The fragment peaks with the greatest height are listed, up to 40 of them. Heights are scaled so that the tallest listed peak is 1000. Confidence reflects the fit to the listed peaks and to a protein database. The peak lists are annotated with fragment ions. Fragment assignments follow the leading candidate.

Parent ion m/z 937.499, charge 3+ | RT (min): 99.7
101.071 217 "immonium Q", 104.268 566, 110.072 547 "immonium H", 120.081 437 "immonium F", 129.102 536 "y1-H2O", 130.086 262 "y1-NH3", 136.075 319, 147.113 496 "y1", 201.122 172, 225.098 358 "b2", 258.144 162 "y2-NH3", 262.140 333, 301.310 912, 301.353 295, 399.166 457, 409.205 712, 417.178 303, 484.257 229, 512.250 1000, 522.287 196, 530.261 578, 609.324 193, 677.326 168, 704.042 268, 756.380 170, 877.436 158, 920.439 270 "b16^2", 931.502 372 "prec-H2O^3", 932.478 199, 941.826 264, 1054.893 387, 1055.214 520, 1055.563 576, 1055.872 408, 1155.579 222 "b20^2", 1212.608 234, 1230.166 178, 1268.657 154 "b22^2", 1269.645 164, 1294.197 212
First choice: HSQEIAQFQTELAEARTQLQLLQK, probability 60%

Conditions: Species of origin: Mus musculus. The sample: strain: C57BL/10J; extract: SDS lysate, MED FASP LysC and trypsin digest. Peptides were generated by digestion with trypsin. Setup: Q Exactive HF, HCD.